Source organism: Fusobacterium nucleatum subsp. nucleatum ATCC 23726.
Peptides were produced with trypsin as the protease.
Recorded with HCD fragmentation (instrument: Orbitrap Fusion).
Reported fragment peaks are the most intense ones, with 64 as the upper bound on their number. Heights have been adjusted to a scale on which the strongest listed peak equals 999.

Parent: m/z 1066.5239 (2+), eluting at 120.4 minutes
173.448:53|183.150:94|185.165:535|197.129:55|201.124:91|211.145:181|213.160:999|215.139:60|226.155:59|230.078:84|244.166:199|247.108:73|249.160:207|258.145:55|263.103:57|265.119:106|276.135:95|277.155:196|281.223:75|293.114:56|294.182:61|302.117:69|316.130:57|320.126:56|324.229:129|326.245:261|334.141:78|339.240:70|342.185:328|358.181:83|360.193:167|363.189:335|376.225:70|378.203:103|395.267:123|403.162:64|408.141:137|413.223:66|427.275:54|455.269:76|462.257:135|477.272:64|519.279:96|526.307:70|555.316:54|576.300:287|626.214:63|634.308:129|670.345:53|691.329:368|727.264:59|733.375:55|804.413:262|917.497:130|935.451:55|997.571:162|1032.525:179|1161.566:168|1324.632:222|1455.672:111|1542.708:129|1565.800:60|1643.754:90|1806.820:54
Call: IVIYTSMYEDIIDNVSEK
Est. probability: 99%
Lower-ranked matches: none close
Chemical formula: C95H150N20O33S | Calculated monoisotopic mass: 2131.0395 Da | Backbone bonds with an ion: 14 of 17 | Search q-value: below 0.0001 | Protein: ABC transporter, solute-binding protein (HMPREF0397_0121, D5RA86) | Order not shown by the fragments: I1-V2, S16-K18
Ions assigned: 363.189 y3, 462.257 y4, 576.300 y5, 691.329 y6, 804.413 y7, 917.497 y8, 1032.525 y9, 1161.566 y10, 1324.632 y11, 1455.672 y12, 1542.708 y13, 1643.754 y14, 1806.820 y15, 213.160 b2, 326.245 b3, 258.145 y2-18, 185.165 a2, 230.078 int DN, 247.108 int YT-18, 249.160 int IY-28, 265.119 int YT, 277.155 int IY, 293.114 int YE, 302.117 int TSM-18, 320.126 int TSM, 360.193 int IYT-18, 376.225 int VIY, 378.203 int IYT, 408.141 int YED, 477.272 int VIYT